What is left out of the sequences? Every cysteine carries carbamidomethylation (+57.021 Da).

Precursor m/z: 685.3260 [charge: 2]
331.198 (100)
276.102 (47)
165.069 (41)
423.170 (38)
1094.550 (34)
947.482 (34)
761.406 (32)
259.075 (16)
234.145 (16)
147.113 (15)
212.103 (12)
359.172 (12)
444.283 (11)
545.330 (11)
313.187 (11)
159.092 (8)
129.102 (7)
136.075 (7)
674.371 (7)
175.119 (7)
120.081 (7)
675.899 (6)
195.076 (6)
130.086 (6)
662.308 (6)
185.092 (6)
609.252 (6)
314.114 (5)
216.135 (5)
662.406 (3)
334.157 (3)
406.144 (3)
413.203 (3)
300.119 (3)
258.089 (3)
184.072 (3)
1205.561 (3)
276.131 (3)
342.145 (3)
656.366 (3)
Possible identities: {"M[+15.9949]QFWSETLPSK": "very strong"}
PTMs: oxidation on M1
Molecular formula: C62H92N14O19S
Theoretical neutral mass: 1368.6384 Da
Error: -0.7 ppm
Bonds covered: 9 of 10
From protein: Carboxylesterase 3 (CES3, Q6UWW8)
Location: 544-554
Organism: Homo sapiens
Order not fixed by the main ion series: M1-Q2
Labelled peaks: 120.081 = F immonium, 129.102 = y1-H2O+, 130.086 = y1-NH3+, 147.113 = y1+, 159.092 = W immonium, 185.092 = internal PS, 212.103 = b2-CH4SO+, 216.135 = y2-H2O+, 234.145 = y2+, 258.089 = b2-H2O+, 259.075 = b2-NH3+, 276.102 = b2+, 313.187 = y3-H2O+, 331.198 = y3+, 334.157 = internal FW, 359.172 = b3-CH4SO+, 406.144 = b3-NH3+, 423.170 = b3+, 444.283 = y4+, 545.330 = y5+, 609.252 = b4+, 656.366 = y6-H2O+, 674.371 = y6+, 761.406 = y7+, 947.482 = y8+, 1094.550 = y9+

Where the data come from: Organism: Homo sapiens. Ions fragmented via HCD.